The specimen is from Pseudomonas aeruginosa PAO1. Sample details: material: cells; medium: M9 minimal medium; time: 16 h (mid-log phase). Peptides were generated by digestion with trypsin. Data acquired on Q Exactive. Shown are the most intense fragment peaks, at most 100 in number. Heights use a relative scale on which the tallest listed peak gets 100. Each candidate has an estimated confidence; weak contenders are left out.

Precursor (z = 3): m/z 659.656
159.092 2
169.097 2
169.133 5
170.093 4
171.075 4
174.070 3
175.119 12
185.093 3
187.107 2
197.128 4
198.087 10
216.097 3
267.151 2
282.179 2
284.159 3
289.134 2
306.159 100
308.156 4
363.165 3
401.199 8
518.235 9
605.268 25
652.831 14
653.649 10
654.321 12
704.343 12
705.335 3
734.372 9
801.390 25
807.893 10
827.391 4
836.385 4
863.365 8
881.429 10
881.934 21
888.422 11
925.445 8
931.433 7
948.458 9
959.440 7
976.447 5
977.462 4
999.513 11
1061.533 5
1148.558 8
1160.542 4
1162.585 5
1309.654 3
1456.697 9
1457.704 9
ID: unidentified